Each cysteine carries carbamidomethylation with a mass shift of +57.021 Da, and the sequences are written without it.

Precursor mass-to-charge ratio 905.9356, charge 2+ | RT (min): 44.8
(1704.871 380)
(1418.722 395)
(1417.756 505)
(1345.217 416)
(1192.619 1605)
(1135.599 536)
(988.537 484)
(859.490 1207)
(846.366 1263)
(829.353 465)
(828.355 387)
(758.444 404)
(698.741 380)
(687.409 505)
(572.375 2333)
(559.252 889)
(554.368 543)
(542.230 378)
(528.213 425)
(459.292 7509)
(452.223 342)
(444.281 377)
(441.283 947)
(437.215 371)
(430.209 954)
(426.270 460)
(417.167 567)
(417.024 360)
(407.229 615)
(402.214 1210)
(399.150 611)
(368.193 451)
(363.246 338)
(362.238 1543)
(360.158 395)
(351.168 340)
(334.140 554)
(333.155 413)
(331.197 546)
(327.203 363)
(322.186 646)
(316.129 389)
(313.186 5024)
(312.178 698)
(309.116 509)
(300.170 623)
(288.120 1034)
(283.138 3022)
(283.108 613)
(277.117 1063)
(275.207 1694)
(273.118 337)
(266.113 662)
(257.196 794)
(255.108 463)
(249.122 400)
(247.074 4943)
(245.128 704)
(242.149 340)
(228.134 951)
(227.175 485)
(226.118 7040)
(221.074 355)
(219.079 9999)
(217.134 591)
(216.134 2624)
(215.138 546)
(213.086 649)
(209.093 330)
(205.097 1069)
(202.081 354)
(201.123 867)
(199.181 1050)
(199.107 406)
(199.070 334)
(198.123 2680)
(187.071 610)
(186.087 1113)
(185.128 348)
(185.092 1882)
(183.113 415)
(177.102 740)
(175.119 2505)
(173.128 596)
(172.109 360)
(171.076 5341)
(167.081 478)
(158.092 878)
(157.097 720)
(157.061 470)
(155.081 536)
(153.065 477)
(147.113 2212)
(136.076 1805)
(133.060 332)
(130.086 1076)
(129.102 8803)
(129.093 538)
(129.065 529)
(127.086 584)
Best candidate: DMFPQGFETADLPSKK
How sure: 99%
Next best: none
PTMs: none
Chemical formula: C81H123N19O26S
Explained intensity: 50%
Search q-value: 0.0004
Stretches of unproven order: D1-M2, F3-Q5
Fragment ions: {"147.11": "y1", "275.21": "y2", "362.24": "y3", "459.29": "y4", "572.38": "y5", "687.41": "y6", "758.44": "y7", "859.49": "y8", "988.54": "y9", "1135.60": "y10", "1192.62": "y11", "247.07": "b2", "129.10": "y1-18", "130.09": "y1-17", "257.20": "y2-18", "441.28": "y4-18", "554.37": "y5-18", "219.08": "a2", "283.14": "internal-PQG", "288.12": "internal-TAD", "313.19": "internal-PSK", "316.13": "internal-GFE-18", "333.16": "internal-QGF", "334.14": "internal-GFE", "426.27": "internal-LPSK", "430.21": "internal-FPQG", "559.25": "internal-PQGFE"}

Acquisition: Proteins were digested with trypsin. Fragmentation mode: HCD.